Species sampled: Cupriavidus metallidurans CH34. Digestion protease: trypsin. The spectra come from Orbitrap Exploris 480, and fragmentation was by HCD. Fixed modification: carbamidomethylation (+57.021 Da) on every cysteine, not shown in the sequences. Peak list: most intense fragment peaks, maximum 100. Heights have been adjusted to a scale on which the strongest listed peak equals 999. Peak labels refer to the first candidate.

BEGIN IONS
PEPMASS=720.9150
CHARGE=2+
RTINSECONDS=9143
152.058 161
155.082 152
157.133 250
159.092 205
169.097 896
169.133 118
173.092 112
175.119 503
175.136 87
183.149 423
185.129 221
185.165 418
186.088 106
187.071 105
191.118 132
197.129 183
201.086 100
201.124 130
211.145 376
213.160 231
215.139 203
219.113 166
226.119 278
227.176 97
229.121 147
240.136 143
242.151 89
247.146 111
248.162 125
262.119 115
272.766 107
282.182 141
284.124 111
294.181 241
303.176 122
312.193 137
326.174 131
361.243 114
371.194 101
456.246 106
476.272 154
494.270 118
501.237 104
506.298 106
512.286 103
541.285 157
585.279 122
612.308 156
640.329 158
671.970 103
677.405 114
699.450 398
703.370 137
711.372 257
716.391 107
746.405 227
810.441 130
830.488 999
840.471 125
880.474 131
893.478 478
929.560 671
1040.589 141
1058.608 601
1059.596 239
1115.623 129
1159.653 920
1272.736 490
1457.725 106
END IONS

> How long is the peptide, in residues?
Number of residues: 13.

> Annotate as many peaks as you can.
175.119: y1+ +R
303.176: y2+ +Q
699.450: y6+
830.488: y7+ +M
929.560: y8+ +V
1058.608: y9+ +E
1159.653: y10+ +T
1272.736: y11+ +L
169.097: b2+ +AP
282.182: b3+ +L
1040.589: y9-H2O+
294.181: internal PLT-H2O
312.193: internal PLT

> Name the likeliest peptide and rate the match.
APLTEVMAVLLQR (prob. 0.99)
Another precursor seems to contribute: VPAATEAAVTLGALFGNVTVEK, 3+, precursor 720.06. Ions: b2+ 197.129, y4+ 476.272, b7+ 640.329, b8+ 711.372, y7+ 746.405, b9+ 810.441, y8+ 893.478